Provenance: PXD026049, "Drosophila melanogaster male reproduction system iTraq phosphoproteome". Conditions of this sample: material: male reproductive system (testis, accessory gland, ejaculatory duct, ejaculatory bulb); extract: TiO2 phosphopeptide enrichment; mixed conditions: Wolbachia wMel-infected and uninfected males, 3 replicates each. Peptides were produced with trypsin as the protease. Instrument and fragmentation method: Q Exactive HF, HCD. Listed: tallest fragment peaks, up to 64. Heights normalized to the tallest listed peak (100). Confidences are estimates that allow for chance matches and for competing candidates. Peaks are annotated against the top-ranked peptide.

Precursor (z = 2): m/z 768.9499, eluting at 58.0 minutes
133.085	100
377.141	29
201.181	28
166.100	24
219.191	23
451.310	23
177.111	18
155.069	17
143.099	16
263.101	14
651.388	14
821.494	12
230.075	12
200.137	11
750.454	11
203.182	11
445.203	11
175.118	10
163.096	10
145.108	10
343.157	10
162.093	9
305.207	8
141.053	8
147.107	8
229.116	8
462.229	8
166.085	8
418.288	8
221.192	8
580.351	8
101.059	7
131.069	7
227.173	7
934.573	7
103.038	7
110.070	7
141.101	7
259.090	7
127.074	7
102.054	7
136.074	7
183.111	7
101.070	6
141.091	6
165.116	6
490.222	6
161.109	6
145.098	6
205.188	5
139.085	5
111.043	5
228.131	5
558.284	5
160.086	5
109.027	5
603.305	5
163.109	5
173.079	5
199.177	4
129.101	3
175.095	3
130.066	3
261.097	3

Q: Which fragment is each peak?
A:
  451.31 y1 +K(+304.21)
  580.35 y2 +E
  651.39 y3 +A
  750.45 y4 +V
  821.49 y5 +A
  934.57 y6 +L
  263.10 b2 +FD
  377.14 b3 +N
  490.22 b4 +I
  603.31 b5 +L
  462.23 a4
  102.05 imm E
  305.21 whole tag

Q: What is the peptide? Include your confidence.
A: FDNILLAVAEK(+304.21) (almost certain)

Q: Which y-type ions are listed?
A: y1, y2, y3, y4, y5 and y6.

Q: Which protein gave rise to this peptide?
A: Nuclear migration protein nudC (nudC, Q9VVA6), residues 8 to 18.